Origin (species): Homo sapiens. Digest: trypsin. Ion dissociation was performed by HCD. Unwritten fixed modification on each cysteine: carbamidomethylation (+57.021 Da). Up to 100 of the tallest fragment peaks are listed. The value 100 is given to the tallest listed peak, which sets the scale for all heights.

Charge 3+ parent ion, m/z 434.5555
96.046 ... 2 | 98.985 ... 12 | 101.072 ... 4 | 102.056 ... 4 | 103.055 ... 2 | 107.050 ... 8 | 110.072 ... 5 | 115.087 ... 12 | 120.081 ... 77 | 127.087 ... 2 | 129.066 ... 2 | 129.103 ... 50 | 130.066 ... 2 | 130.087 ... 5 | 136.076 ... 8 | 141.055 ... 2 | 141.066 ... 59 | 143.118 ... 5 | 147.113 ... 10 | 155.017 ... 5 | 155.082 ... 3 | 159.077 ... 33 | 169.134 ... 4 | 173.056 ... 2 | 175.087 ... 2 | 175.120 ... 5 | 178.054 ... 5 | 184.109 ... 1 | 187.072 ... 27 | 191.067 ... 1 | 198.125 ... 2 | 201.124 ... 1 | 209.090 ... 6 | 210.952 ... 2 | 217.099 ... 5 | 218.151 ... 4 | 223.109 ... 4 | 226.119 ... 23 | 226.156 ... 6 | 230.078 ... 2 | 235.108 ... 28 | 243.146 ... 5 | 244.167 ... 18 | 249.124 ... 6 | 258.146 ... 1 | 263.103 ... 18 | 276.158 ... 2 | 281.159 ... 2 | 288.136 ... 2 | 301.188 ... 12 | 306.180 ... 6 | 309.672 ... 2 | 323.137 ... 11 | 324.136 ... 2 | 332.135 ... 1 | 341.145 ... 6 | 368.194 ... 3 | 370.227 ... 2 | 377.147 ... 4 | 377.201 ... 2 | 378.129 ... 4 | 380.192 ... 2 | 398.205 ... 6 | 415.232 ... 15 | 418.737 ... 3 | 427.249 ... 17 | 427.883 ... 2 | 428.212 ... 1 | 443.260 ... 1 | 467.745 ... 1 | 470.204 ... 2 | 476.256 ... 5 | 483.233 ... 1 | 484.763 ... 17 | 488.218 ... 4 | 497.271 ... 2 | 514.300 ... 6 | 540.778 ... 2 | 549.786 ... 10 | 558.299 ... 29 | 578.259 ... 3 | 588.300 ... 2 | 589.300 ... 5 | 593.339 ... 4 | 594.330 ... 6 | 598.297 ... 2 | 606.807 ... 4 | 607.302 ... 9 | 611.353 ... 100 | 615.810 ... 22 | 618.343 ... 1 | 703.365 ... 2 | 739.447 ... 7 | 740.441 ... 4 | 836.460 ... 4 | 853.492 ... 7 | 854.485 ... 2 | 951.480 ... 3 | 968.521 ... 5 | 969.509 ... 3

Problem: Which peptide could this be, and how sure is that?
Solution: ADFDNKPVNGPK
Est. probability: 0.99

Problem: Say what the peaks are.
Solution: y1 = 147.113, y2 = 244.167, y3 = 301.188, y4 = 415.232, y5 = 514.300, y6 = 611.353, y6(2+) = 306.180, y7 = 739.447, y7(2+) = 370.227, y8 = 853.492, y8(2+) = 427.249, y9 = 968.521, y9(2+) = 484.763, y10(2+) = 558.299, y11(2+) = 615.810, b2 = 187.072, y1-H2O = 129.103, y1-NH3 = 130.087, y2-H2O = 226.156, y4-NH3 = 398.205, y5-NH3 = 497.271, y6-NH3 = 594.330, y8-NH3 = 836.460, y8-NH3(2+) = 418.737, y10-NH3(2+) = 549.786, y11-H2O(2+) = 606.807, y11-NH3(2+) = 607.302, a2 = 159.077, internal-GP-CO = 127.087, internal-GP = 155.082, internal-DN = 230.078, internal-DF-CO = 235.108, internal-NK = 243.146, internal-DF = 263.103, internal-PVNG = 368.194, internal-FDN = 377.147, internal-DFD = 378.129, imm(F) = 120.081

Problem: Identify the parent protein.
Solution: Methylcytosine dioxygenase TET1 (TET1, Q8NFU7), residues 657 to 668.

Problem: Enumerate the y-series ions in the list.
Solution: y1, y2, y3, y4, y5, y6, y7, y8, y9, y10 and y11.

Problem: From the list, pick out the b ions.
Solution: b2.